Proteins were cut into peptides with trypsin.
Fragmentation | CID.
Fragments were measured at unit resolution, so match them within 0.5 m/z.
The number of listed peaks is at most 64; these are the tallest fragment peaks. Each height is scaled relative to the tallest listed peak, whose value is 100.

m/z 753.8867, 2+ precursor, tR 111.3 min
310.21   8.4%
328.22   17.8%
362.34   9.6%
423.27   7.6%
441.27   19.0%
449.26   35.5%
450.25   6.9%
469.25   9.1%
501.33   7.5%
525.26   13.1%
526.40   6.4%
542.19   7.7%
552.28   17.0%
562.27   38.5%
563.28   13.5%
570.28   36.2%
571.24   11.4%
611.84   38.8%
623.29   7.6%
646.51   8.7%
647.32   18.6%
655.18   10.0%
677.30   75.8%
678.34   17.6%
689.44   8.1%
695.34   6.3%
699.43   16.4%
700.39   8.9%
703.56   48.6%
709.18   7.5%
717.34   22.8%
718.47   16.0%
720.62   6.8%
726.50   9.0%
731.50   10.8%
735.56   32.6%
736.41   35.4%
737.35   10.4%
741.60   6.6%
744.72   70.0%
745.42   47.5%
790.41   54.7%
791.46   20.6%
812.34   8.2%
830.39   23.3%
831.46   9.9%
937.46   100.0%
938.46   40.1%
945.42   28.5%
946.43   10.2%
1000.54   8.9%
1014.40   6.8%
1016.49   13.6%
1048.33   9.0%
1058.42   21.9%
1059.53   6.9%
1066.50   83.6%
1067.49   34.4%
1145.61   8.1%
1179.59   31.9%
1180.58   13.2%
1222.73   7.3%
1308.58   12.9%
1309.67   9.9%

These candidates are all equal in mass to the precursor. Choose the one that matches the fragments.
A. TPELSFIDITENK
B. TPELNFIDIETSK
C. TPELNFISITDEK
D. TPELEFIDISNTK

D
Ion types: b and y; matched: 8 for A, 7 for B, 7 for C and 20 for D.

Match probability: 0.99
What each peak is:
310.21 b3-H2O
328.22 b3
423.27 b4-H2O
441.27 b4
449.26 y4
450.25 y4+i
469.25 y8(2+)
542.19 a5
552.28 b5-H2O
562.27 y5
563.28 y5+i
570.28 b5
571.24 b5+i
677.30 y6
678.34 y6+i
703.56 y12(2+)
717.34 b6
744.72 parent-H2O(2+)
790.41 y7
791.46 y7+i
812.34 b7-H2O
830.39 b7
831.46 b7+i
937.46 y8
938.46 y8+i
945.42 b8
946.43 b8+i
1058.42 b9
1059.53 b9+i
1066.50 y9
1067.49 y9+i
1145.61 b10
1179.59 y10
1180.58 y10+i
1308.58 y11
1309.67 y11+i